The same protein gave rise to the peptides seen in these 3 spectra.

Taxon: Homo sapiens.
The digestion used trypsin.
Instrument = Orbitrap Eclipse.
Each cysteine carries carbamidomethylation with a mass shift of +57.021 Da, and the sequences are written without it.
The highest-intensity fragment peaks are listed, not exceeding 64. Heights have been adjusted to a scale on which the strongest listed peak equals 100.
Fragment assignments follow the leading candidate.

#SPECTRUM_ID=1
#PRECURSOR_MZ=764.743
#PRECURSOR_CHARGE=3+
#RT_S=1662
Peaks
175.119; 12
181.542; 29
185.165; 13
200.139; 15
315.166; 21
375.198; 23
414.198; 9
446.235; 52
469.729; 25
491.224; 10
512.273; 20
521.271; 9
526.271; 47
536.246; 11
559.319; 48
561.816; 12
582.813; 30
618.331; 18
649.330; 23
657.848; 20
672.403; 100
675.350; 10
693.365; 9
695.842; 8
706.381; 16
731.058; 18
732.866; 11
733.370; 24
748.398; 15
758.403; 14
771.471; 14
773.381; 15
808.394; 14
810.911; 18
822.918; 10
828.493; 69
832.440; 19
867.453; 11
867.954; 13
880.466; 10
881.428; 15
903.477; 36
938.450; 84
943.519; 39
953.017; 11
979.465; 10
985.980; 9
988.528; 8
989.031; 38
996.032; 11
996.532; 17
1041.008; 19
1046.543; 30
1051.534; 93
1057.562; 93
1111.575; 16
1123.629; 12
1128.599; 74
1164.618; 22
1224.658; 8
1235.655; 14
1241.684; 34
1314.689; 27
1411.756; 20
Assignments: {"y1": 175.119, "y3": 375.198, "y4": 446.235, "y5": 559.319, "y6": 672.403, "y7": 771.471, "y8": 828.493, "y9": 943.519, "y10": 1057.562, "y11": 1128.599, "y12": 1241.684, "b9": 881.428, "b10": 938.450, "b10^2+": 469.729, "b11": 1051.534, "b11^2+": 526.271, "b12": 1164.618, "b12^2+": 582.813, "b13": 1235.655, "b13^2+": 618.331, "b14^2+": 675.350, "b15^2+": 732.866, "b17^2+": 810.911, "b18^2+": 867.453, "y11-NH3": 1111.575, "y12-NH3": 1224.658, "int. LAND": 414.198, "b18^2+ iso1": 867.954}
Sequence: AIGHAGTCLGILANDGVLLAAER
How sure: 0.99

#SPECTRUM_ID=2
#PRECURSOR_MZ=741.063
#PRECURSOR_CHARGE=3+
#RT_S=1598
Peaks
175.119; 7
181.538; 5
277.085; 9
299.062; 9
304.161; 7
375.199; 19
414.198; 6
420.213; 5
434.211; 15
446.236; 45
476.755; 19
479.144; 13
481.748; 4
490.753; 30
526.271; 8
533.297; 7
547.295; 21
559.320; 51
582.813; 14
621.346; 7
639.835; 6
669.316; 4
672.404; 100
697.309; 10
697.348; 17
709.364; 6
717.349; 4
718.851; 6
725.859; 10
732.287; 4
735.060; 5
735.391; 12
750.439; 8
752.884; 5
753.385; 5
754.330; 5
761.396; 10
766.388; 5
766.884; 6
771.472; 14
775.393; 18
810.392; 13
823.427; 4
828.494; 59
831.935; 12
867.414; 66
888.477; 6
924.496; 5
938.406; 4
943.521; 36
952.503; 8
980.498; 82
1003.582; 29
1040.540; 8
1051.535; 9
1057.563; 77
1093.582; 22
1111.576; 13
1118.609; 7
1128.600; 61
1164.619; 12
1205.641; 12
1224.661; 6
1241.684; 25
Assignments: {"y1": 175.119, "y2": 304.161, "y3": 375.199, "y4": 446.236, "y5": 559.320, "y6": 672.404, "y7": 771.472, "y8": 828.494, "y9": 943.521, "y10": 1057.563, "y11": 1128.600, "y12": 1241.684, "y12^2+": 621.346, "b7": 697.309, "b8": 810.392, "b9": 867.414, "b9^2+": 434.211, "b10": 980.498, "b10^2+": 490.753, "b11": 1093.582, "b11^2+": 547.295, "b12": 1164.619, "b12^2+": 582.813, "b13^2+": 639.835, "b14^2+": 697.348, "b15^2+": 725.859, "b16^2+": 775.393, "b17^2+": 831.935, "b18^2+": 888.477, "y10-NH3": 1040.540, "y11-NH3": 1111.576, "y12-NH3": 1224.661, "b10-H2O^2+": 481.748, "b15-NH3^2+": 717.349, "b16-H2O^2+": 766.388, "b16-NH3^2+": 766.884, "b17-NH3^2+": 823.427, "a7": 669.316, "a10": 952.503, "precursor-H2O^3+": 735.060, "precursor-NH3^3+": 735.391, "int. LAND": 414.198}
Sequence: IGHAGTCLGILANDGVLLAAER
How sure: 0.99

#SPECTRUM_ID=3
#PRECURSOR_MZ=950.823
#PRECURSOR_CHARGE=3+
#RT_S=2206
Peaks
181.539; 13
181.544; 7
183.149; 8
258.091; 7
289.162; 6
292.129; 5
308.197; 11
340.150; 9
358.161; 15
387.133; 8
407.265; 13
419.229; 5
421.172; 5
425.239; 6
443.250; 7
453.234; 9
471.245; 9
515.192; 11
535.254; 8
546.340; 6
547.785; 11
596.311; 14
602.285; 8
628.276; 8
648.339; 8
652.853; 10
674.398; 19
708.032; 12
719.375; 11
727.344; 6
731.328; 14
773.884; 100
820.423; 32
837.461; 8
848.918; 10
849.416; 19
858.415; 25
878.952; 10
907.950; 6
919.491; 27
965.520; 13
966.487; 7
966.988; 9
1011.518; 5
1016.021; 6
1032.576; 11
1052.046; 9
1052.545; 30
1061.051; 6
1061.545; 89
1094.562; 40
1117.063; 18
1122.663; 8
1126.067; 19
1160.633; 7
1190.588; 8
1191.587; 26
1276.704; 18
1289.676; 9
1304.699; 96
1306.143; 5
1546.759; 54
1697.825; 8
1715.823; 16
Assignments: {"y4": 535.254, "y5": 648.339, "y6": 719.375, "y7": 820.423, "y8": 919.491, "y9": 1032.576, "y10": 1160.633, "y11": 1289.676, "y13": 1546.759, "y13^2+": 773.884, "y15^2+": 878.952, "b4": 546.340, "b5": 674.398, "b6": 837.461, "b7": 965.520, "b8": 1094.562, "b8^2+": 547.785, "b9^2+": 596.311, "b10": 1304.699, "b10^2+": 652.853, "b15^2+": 966.487, "b16^2+": 1016.021, "a10": 1276.704, "int. PC": 258.091, "int. QY": 292.129, "int. PIP": 308.197, "int. PCE": 387.133, "int. YQE": 421.172, "int. PCEQ": 515.192, "int. PCEQL": 628.276, "int. PCEQLV": 727.344, "b15^2+ iso1": 966.988}
Sequence: RYLLQYQEPIPCEQLVTALCDIK
How sure: 0.99

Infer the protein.
Proteasome subunit alpha type-4 (PSMA4, P25789).

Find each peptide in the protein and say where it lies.
AIGHAGTCLGILANDGVLLAAER (27-49), IGHAGTCLGILANDGVLLAAER (28-49), RYLLQYQEPIPCEQLVTALCDIK (96-118).

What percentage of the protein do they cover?
Of the 261 residues in the protein, the peptides cover 46, or 18%.